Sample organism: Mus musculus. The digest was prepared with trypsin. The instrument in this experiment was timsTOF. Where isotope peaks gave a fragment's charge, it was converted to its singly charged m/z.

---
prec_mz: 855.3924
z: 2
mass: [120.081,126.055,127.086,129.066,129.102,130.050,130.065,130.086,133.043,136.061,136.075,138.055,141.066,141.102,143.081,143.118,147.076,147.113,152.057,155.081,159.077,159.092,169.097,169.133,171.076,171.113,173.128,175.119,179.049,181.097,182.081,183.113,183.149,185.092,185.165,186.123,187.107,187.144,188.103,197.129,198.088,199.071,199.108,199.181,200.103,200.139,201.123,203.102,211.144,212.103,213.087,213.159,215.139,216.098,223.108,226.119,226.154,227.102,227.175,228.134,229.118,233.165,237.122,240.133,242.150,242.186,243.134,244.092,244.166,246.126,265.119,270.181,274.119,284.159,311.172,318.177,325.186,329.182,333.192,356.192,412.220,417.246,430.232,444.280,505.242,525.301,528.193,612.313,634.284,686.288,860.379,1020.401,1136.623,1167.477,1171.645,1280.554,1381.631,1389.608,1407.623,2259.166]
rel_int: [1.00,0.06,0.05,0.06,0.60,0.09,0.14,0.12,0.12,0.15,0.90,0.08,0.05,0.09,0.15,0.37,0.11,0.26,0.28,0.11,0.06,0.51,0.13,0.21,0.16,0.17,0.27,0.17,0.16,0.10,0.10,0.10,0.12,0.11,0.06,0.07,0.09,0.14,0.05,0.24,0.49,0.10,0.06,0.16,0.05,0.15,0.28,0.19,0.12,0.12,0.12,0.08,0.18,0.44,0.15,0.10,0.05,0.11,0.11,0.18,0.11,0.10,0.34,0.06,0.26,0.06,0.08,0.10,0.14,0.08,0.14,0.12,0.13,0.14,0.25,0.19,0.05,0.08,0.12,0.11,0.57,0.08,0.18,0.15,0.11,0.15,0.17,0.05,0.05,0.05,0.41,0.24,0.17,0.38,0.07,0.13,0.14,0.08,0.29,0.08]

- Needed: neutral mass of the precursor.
  First m/z − 1.00728, then × 2: 1708.770 Da.

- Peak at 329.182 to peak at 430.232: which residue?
  Between the peaks lies a gap of 101.050, matching threonine (T), for which the residue mass is 101.048.

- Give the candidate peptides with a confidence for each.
  [+57.0215]-ASLTLFC[+57.0215]PEEGDWK [very likely, 90%]

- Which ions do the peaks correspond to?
    147.11 y1 +K
  333.19 y2 +W
  505.24 y4 +GD
  634.28 y5 +E
  860.38 y7 +PE
  1020.40 y8 +C[+57.0215]
  1167.48 y9 +F
  1280.55 y10 +L
  129.07 b1 +[+57.0215]-A
  216.10 b2 +S
  329.18 b3 +L
  430.23 b4 +T
  129.10 y1-H2O
  130.09 y1-NH3
  198.09 b2-H2O
  311.17 b3-H2O
  412.22 b4-H2O
  525.30 b5-H2O
  188.10 a2
  528.19 int PEEGD
  120.08 immonium F
  133.04 immonium C(cam)
  159.09 immonium W